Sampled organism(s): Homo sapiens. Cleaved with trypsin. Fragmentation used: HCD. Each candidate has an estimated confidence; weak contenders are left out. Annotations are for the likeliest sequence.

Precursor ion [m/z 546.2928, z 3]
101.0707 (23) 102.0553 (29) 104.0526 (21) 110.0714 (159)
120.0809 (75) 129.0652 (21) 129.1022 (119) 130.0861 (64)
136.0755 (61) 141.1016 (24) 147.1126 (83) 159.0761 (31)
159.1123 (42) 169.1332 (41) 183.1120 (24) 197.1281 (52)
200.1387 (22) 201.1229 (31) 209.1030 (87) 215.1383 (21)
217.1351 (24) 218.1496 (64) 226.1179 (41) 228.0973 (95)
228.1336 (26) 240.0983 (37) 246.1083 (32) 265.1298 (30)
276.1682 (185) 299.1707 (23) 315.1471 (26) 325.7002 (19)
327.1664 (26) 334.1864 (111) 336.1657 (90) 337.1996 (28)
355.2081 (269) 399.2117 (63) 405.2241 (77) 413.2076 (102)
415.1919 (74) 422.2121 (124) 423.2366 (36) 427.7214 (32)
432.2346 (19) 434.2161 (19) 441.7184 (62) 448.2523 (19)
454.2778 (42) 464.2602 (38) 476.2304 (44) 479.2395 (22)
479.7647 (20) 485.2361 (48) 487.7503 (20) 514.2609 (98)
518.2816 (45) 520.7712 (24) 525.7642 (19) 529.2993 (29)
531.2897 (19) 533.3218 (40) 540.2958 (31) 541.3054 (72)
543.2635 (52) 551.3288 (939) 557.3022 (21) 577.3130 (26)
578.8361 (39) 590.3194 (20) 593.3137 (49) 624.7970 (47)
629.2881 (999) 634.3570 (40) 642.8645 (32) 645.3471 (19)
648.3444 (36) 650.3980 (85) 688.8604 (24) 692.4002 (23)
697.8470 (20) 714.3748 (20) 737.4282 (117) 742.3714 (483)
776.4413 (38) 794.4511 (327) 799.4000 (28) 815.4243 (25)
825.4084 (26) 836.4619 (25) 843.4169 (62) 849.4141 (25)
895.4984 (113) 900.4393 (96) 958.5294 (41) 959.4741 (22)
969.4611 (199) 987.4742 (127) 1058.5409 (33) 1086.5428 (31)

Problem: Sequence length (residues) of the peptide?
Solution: Residues: 15.

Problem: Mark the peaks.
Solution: 147.1126 (y1 +K), 218.1496 (y2 +A), 355.2081 (y3 +H), 454.2778 (y4 +V), 551.3288 (y5 +P), 276.1682 (y5(2+)), 650.3980 (y6 +V), 325.7002 (y6(2+)), 737.4282 (y7 +S), 794.4511 (y8 +G), 895.4984 (y9 +T), 448.2523 (y9(2+)), 415.1919 (b3 +REE), 514.2609 (b4 +V), 629.2881 (b5 +D), 315.1471 (b5(2+)), 742.3714 (b6 +L), 843.4169 (b7 +T), 422.2121 (b7(2+)), 900.4393 (b8 +G), 987.4742 (b9 +S), 1086.5428 (b10 +V), 129.1022 (y1-H2O), 130.0861 (y1-NH3), 200.1387 (y2-H2O), 201.1229 (y2-NH3), 337.1996 (y3-H2O), 776.4413 (y8-H2O), 825.4084 (b7-H2O), 413.2076 (b7-H2O(2+)), 441.7184 (b8-H2O(2+)), 969.4611 (b9-H2O), 485.2361 (b9-H2O(2+)), 714.3748 (a6), 815.4243 (a7), 959.4741 (a9), 1058.5409 (a10), 159.0761 (int TG), 169.1332 (int VP-CO), 197.1281 (int VP), 209.1030 (int HA), 215.1383 (int LT), 228.0973 (int TGS-H2O), 246.1083 (int TGS), 334.1864 (int PVH), 405.2241 (int PVHA), 102.0553 (imm. E), 110.0714 (imm. H)

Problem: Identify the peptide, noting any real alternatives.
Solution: REEVDLTGSVPVHAK - high

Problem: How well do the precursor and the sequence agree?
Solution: Theory gives m/z 546.2933; the error is then -0.9 ppm.

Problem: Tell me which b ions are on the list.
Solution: b3, b4, b5, b6, b7, b8, b9 and b10.

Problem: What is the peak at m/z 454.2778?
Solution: For m/z 454.2778, the assignment is y4: the last 4 residues (VHAK), charge 1+.